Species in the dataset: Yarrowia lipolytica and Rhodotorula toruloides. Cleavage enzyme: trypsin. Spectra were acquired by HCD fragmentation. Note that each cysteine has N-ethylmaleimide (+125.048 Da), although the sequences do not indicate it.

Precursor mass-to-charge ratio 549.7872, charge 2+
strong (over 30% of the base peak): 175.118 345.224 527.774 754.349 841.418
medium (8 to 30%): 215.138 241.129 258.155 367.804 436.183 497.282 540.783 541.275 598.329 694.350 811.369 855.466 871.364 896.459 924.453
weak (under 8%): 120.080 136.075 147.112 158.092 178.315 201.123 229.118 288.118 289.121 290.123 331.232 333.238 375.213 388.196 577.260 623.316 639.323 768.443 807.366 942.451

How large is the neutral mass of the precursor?
1097.560 Da; that is (m/z − 1.00728) times 2.

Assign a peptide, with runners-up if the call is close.
- TRFAYDGLR: 99%

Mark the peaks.
120.080 [immonium F], 136.075 [immonium Y], 158.092 [y(1)-17], 175.118 [y(1)], 241.129 [b(2)-17], 258.155 [b(2)], 345.224 [y(3)], 375.213 [int. RFA], 388.196 [b(3)-17], 540.783 [prec-18^2], 541.275 [prec-17^2], 623.316 [y(5)], 639.323 [b(5)], 694.350 [y(6)], 754.349 [b(6)], 811.369 [b(7)], 841.418 [y(7)], 896.459 [a(8)], 924.453 [b(8)]